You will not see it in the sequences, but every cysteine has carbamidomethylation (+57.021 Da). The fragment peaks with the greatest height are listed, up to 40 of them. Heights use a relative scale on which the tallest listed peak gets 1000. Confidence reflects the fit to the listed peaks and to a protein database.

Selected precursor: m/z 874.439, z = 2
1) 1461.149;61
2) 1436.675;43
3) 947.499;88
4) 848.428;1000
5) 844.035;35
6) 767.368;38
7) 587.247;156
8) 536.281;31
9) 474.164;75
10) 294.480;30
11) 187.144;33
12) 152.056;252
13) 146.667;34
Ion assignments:
536.281 y4
848.428 y7 +PSQ
947.499 y8 +V
1436.675 y12
767.368 y13++ +P
187.144 a2
474.164 internal PSCE
587.247 internal PSCEL
Assignment: LTPSCELVPSQPTYR
Probability correct: 90%
Not ruled out: n/a
Modifications: only the fixed ones; Source protein: Dynein heavy chain, cytoplasmic (dhc-1, Q19020); Species: Caenorhabditis elegans

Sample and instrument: Sample organism: Caenorhabditis elegans. Sample details: material: whole worm lysate, RNA bait pulldown; time: gravid adult; medium: NGM plates with E. coli HB101. The peptides come from proteins digested with trypsin. Instrument of acquisition: Q Exactive. Note that fragments of known charge are reported as if singly charged.